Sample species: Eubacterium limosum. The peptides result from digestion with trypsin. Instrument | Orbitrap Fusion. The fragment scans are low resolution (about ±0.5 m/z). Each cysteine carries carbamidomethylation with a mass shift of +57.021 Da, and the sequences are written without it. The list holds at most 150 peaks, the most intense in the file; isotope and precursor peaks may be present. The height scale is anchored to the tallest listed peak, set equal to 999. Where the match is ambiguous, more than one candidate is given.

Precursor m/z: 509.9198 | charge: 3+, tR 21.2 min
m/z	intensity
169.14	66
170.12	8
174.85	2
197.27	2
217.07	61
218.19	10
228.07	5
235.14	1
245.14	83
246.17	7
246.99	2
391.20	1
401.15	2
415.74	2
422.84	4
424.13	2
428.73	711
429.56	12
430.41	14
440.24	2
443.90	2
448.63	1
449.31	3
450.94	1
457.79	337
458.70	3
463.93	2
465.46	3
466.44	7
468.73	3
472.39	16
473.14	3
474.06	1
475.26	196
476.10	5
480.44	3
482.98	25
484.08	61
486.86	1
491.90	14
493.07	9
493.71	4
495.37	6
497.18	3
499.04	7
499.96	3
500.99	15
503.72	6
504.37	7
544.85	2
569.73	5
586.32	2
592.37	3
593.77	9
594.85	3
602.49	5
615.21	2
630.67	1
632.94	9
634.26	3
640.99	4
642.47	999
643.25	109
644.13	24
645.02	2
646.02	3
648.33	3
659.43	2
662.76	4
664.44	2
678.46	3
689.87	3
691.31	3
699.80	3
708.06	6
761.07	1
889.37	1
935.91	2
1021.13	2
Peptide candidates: {"LMPSNQCHVTNVK": 0.60, "something else": 0.40}
Peak assignments:
  642.47 y(11)^2
  428.73 y(11)^3
  245.14 b(2) +LM
  217.07 a(2)